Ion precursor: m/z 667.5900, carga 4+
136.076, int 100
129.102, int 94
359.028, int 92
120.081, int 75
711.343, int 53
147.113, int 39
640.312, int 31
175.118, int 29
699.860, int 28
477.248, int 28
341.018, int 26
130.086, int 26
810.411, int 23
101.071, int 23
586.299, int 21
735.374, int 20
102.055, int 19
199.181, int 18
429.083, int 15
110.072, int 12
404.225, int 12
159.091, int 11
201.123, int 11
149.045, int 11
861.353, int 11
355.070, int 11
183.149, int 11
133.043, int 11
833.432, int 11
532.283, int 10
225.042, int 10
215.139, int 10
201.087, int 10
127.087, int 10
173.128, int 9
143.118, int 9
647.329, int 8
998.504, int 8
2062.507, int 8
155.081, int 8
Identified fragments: immonium Y (136.076), y1-H2O (129.102), y6 (711.343), y1 (147.113), y5 (640.312), b12(2+) (699.860), y4 (477.248), y1-NH3 (130.086), y7 (810.411), immonium Q (101.071), b10(2+) (586.299), b13(2+) (735.374), a1 (102.055), immonium C(cam) (133.043), int(LT) (215.139), int(AE) (201.087), y9 (998.504)
Leading candidate: ERDKVLTAEELNAAQTSVAYGC[+57.0215]IK via the M+1 peak
Reliability: uncertain, 60%
Runners-up: ERDKVLTAEELNAAQ[+0.9840]TSVAYGC[+57.0215]IK [outside chance, 30%]
The 1 Da shift has two readings: isotope or deamidation.
Source protein: Arginine--tRNA ligase, cytoplasmic (RARS1, P54136)
Residues: 481-504
Species: Homo sapiens
Precursor neutral mass: 2666.331 Da (M+1 peak)

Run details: Species of origin: Homo sapiens. Peptides were produced with trypsin as the protease. Fragmentation was carried out by HCD.